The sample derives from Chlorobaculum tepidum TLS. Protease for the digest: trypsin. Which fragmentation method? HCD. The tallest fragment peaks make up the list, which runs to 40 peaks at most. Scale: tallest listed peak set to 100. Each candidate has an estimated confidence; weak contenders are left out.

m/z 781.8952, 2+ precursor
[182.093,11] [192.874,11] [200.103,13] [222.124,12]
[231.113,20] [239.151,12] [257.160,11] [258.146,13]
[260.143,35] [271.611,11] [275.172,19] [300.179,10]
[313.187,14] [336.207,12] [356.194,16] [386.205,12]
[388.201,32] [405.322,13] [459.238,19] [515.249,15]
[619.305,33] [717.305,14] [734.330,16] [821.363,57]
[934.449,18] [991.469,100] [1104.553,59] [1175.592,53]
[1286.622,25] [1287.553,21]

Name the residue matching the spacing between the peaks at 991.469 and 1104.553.
The gap amounts to 113.084; the matching residue is leucine or isoleucine (L/I) at residue mass 113.084.

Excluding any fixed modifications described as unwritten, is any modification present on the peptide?
None to report.

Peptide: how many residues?
Number of residues: 14.

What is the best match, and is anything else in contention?
MKQALGLSDSQEQK
P(correct): 0.99

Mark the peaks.
200.103 is internal QA, 257.160 is y2-H2O, 258.146 is y2-NH3, 260.143 is b2, 275.172 is y2, 313.187 is internal QAL, 386.205 is y3-H2O, 388.201 is b3, 459.238 is b4, 515.249 is y4-NH3, 619.305 is y5, 717.305 is y6-NH3, 734.330 is y6, 821.363 is y7, 934.449 is y8, 991.469 is y9, 1104.553 is y10, 1175.592 is y11, 1286.622 is y12-NH3

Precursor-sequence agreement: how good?
The deviation from the calculated m/z of 781.8958 is -0.7 ppm.

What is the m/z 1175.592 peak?
What appears at m/z 1175.592 is y11, namely the last 11 residues (ALGLSDSQEQK), charge 1+.

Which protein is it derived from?
Periplasmic heavy metal sensor (CT1309, Q8KCV1), residues 66 to 79.

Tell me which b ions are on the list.
b2, b3 and b4.